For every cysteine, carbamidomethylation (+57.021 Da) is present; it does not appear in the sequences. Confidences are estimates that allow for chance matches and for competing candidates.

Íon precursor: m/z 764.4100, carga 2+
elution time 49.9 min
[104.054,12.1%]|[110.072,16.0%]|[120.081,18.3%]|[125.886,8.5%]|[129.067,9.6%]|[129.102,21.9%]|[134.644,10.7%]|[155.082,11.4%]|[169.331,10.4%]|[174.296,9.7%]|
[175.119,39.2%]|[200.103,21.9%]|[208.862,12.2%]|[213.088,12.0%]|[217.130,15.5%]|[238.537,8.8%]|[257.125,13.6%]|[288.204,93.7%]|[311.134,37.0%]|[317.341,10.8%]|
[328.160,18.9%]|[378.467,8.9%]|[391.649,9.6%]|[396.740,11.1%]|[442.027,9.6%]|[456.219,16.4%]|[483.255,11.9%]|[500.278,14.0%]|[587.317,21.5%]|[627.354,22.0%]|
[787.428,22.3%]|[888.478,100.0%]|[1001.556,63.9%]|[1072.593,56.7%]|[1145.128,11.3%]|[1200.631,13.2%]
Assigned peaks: 129.067 -> b2, 175.119 -> y1, 200.103 -> b3, 213.088 -> internal-PD, 257.125 -> internal-QQ, 288.204 -> y2, 311.134 -> b4-NH3, 328.160 -> b4, 456.219 -> b5, 483.255 -> y4-NH3, 500.278 -> y4, 587.317 -> y5, 787.428 -> y7, 888.478 -> y8, 1001.556 -> y9, 1072.593 -> y10
First choice: AGAQQALTSLSPDLR
Probability correct: 99%
Precursor mass error: +0.1 ppm
Explained intensity: 69%
Neutral mass: 1526.805 Da
Residues the ladder does not order: A1-G2, S9-L10, P12-D13

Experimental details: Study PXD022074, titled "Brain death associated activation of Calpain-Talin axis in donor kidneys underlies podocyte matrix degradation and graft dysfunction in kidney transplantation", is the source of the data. In terms of species, the sample is from Homo sapiens. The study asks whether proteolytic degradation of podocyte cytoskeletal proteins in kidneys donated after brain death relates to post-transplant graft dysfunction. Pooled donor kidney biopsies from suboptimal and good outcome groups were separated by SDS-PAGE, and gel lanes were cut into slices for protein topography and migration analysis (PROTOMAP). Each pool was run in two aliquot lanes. Conditions of this sample: run type: fraction series; material: kidney cortex biopsy, pooled; fraction: gel slice 13. Proteolysis: trypsin. Instrument used: Q Exactive HF.